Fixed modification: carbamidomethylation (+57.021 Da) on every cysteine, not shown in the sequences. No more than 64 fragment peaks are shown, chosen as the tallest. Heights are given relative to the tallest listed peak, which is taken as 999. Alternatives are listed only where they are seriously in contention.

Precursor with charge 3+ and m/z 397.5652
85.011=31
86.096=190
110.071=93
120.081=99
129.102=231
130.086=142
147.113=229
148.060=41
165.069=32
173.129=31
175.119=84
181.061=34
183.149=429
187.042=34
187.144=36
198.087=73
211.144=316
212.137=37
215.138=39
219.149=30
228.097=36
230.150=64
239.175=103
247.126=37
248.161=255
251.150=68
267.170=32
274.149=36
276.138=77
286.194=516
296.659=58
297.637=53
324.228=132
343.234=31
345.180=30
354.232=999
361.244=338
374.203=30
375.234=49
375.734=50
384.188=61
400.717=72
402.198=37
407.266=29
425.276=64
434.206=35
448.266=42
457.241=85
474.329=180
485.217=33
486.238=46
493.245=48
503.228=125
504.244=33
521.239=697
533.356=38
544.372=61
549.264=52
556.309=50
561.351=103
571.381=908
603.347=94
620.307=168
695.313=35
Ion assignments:
147.11  y1
248.16  y2
361.24  y3
474.33  y4
571.38  y5
286.19  y5(2+)
276.14  b2
521.24  b5
620.31  b6
129.10  y1-18
130.09  y1-17
230.15  y2-18
343.23  y3-18
457.24  b5-64
503.23  b5-18
556.31  b6-64
493.25  a5
183.15  int PI-28
187.14  int IT-28
211.14  int PI
215.14  int IT
324.23  int PII
345.18  int SSAV
374.20  int KSSA
425.28  int PIIT
86.10  immonium L/I
Likeliest peptide: M(ox)KSSAVPIITK (confidence 99%)
Modified residues: oxidation on M1; Formula: C52H95N13O16S; Calculated mass: 1189.6740 Da; Share of listed intensity explained: 65%; Bonds covered: 7 of 10; Protein's organism: Caenorhabditis elegans; Neutral mass: 1189.674 Da; Residues whose order the peaks leave open: M1-K2, S3-A5

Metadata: Species sampled: Caenorhabditis elegans. Sample details: treatment: BS3 cross-linking; dose: 0.5 mM BS3; extract: in-gel trypsin digest of cross-linked bands. The proteins underwent trypsin digestion. Instrument for these spectra: Orbitrap Ascend.